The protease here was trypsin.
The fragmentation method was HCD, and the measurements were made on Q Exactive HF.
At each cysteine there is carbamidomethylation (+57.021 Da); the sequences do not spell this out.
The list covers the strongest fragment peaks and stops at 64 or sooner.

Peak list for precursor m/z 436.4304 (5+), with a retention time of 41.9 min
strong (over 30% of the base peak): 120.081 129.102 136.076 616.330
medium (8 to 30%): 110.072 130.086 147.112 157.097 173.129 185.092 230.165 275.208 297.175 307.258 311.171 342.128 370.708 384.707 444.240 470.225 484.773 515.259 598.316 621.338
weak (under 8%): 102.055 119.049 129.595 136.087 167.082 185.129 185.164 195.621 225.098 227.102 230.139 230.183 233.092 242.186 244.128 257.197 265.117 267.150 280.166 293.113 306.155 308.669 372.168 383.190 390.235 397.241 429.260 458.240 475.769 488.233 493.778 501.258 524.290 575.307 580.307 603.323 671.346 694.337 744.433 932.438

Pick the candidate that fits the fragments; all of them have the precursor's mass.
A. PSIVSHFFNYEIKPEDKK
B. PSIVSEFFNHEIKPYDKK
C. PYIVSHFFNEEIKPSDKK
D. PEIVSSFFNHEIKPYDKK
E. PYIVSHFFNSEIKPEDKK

A fits best. Match counts for b and y ions: 17 for A, 6 for B, 4 for C, 5 for D and 9 for E.

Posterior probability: 99%
Assigned peaks: y1 147.112, y2 275.208, y3 390.235, y3 2+ 195.621, y5 616.330, y5 2+ 308.669, y6 744.433, y7 2+ 429.260, y8 2+ 493.778, y9 2+ 575.307, b2 185.092, b4 397.241, b6 621.338, b6 2+ 311.171, b7 2+ 384.707, b8 2+ 458.240, b9 2+ 515.259, y1-H2O 129.102, y1-NH3 130.086, y2-H2O 257.197, y2-NH3 2+ 129.595, y4-H2O 501.258, y5-H2O 598.316, y8-H2O 2+ 484.773, b2-H2O 167.082, b3-H2O 280.166, b6-H2O 603.323, a2 157.097, int. SH 225.098, int. PE 227.102, int. IK 242.186, int. DK 244.128, int. YE-CO 265.117, int. YE 293.113, int. PED 342.128, int. SHF 372.168, int. KPED 470.225, Imm-E 102.055, Imm-H 110.072, Imm-F 120.081, Imm-Y 136.076